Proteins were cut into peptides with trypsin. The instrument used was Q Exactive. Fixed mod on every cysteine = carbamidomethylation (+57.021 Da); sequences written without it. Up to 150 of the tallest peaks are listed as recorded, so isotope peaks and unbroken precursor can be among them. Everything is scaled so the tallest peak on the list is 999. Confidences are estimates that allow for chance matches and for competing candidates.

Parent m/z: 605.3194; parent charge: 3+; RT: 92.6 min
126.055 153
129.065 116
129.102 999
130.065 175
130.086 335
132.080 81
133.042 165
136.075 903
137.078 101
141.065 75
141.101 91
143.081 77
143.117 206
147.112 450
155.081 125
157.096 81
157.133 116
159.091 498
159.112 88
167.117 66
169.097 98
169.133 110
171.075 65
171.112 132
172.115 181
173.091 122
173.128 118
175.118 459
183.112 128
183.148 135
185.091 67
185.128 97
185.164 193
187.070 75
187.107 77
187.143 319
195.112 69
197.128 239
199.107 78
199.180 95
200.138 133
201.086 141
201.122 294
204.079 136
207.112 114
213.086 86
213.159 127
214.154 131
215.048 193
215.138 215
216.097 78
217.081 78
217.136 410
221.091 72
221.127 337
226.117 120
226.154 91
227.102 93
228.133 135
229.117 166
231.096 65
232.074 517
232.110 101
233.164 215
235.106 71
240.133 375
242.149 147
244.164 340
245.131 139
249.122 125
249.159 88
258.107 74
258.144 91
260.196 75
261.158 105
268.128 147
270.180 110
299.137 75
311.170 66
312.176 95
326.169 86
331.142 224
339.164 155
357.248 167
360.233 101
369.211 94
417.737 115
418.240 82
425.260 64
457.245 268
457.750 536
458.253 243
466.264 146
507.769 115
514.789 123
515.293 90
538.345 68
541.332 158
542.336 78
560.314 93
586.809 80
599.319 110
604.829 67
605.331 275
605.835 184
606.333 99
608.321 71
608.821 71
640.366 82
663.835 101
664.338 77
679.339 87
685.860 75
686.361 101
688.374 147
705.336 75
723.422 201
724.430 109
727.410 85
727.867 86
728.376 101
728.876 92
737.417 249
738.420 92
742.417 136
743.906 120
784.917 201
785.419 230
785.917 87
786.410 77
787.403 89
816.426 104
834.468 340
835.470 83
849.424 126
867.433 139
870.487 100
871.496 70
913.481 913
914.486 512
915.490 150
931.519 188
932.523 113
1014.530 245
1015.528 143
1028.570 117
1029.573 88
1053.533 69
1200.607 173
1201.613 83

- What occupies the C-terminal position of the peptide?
  Arginine, R.

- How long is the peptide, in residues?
  The peptide is 16 residues long.

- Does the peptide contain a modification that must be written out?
  No modification to report.

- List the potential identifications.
    ACVLGLWTPQQAEGKR, probability 99%

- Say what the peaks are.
  175.118 y1, 360.233 y3, 560.314 y5, 688.374 y6, 816.426 y7, 913.481 y8, 457.245 y8(2+), 1014.530 y9, 507.769 y9(2+), 1200.607 y10, 685.860 y12(2+), 232.074 b2, 331.142 b3, 204.079 a2, 599.319 precursor-H2O(3+), 258.107 int AEG, 270.180 int VLG, 133.042 immonium C(cam), 159.091 immonium W, 686.361 y12(2+)+i, 914.486 y8+i, 915.490 y8+2i, 1015.528 y9+i, 1201.613 y10+i

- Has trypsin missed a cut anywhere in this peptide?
  1 left uncut: after K15.